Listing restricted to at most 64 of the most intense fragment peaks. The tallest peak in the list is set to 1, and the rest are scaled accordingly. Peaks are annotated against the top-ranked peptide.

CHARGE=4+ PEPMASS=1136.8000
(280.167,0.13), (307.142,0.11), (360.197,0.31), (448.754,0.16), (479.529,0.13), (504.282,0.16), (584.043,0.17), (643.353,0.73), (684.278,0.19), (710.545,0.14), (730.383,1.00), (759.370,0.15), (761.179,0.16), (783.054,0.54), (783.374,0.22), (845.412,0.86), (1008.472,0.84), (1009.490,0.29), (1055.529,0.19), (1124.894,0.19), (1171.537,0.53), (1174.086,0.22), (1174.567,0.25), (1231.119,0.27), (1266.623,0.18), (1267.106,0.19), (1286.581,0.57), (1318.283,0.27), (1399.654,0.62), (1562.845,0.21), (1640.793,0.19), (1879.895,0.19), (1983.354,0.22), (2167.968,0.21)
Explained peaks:
360.197	y3
643.353	y6
730.383	y7
783.374	b21³⁺
845.412	y8
1008.472	y9
1171.537	y10
1174.567	b21²⁺
1231.119	b22²⁺
1266.623	b23²⁺
1286.581	y11
1399.654	y12
Rank 1: KHEAFESDLAAHQDRVEQ(deam)IAAIAQELNELDYYDSPSVNAR
Confidence in the match: tentative, 45%
Could also be: KHEAFESDLAAHQ(deam)DRVEQIAAIAQELNELDYYDSPSVNAR (tentative, 40%); KHEAFESDLAAHQDRVEQIAAIAQELNELDYYDSPSVNAR with an M+1 precursor (doubtful, 5%)
Organism: Homo sapiens; Measured neutral mass: 4543.171 Da

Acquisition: Sample from Homo sapiens. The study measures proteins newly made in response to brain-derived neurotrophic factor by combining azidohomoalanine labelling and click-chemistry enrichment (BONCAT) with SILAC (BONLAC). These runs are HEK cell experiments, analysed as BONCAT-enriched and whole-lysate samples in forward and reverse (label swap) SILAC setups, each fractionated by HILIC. Digestion: trypsin. Fragmented by HCD.